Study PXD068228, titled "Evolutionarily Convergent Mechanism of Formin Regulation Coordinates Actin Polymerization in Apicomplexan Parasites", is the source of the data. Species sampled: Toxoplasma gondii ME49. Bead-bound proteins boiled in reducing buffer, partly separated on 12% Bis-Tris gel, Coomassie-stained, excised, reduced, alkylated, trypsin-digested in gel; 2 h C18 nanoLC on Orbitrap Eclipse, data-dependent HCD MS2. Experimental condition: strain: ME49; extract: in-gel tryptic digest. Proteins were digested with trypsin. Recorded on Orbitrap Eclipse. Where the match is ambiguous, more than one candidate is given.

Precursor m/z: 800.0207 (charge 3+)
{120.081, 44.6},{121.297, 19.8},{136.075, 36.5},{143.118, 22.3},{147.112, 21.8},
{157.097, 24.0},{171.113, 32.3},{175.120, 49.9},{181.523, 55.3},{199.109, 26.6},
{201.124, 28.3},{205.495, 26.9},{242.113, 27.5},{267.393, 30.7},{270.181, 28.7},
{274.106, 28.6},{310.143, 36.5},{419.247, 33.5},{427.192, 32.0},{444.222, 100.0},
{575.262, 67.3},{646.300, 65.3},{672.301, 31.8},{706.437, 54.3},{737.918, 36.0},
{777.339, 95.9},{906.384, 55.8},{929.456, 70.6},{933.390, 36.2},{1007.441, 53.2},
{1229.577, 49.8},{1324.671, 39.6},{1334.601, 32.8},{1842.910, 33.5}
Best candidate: TGDMAC(+57.02)TITLPETTEMAMPGDR, probability 90%
PTMs: carbamidomethylation on C6
Theoretical neutral mass: 2397.0321 Da
Mass error: +3.4 ppm
Explained intensity: 41%
Bonds covered: 8 of 21
Protein match: Elongation factor Tu (TGME49_262380, A0A125YJ84)
Location: 491-512
Protein's organism: Toxoplasma gondii
Assigned peaks: 444.22 [y4] | 777.34 [y7] | 575.26 [y5] | 646.30 [y6] | 906.38 [y8] | 1007.44 [y9] | 175.12 [y1] | 933.39 [b9-H2O] | 427.19 [y4-NH3] | 274.11 [b3]